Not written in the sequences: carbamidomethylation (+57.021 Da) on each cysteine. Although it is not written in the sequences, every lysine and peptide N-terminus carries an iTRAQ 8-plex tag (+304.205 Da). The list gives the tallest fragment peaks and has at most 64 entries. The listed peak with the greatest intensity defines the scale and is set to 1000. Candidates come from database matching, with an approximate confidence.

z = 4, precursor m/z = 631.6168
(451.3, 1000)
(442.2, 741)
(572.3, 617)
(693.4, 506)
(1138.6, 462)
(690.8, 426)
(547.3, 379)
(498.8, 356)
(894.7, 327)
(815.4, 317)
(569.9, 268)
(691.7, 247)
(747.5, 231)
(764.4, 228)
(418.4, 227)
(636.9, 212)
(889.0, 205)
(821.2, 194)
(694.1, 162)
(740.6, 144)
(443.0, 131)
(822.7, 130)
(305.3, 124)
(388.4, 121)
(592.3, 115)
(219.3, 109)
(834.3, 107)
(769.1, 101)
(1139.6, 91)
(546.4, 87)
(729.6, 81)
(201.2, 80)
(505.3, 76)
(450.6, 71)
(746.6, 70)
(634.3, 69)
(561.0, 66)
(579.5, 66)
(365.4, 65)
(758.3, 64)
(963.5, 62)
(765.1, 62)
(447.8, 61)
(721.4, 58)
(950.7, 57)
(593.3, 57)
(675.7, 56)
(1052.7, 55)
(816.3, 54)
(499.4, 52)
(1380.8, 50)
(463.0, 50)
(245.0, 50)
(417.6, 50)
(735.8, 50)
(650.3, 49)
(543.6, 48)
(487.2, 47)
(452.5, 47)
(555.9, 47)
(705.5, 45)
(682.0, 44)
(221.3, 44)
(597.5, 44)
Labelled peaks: y1 +K = 451.3; y2^2 +K = 442.2; y3^2 +L = 498.8; y4^2 +F = 572.3; y5^2 +E = 636.9; y6^2 +I = 693.4; y7^2 +E = 758.3; y8^2 +D = 815.4; y9^2 +M(ox) = 889.0; b1 +I = 418.4; b2 +E = 547.3; b3 +S = 634.3; b4 +L = 747.5; b5 +M(ox) = 894.7; b6^2 +D = 505.3; b7 +E = 1138.6; b7^2 = 569.9; b9 +IE = 1380.8; b9^2 = 690.8; b10^2 +F = 764.4; b11^2 +L = 821.2; b9-H2O^2 = 682.0; y1 isotope = 452.5; b7 isotope = 1139.6
First choice: IESLM(ox)DEIEFLKK (confidence 0.99)
Mods: oxidation on M5 | Intensity explained: 69% | Order not fixed by the main ion series: none

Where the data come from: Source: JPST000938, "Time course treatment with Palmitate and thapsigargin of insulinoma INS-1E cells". The sample under study is from Rattus rattus. Experimental condition: material: INS-1E insulinoma cells; strain: INS-1E. Protein cleavage by trypsin. Peptides were fragmented with CID and the spectra were recorded on LTQ Orbitrap Velos. Low-resolution MS/MS; allow 0.5 m/z on fragment masses.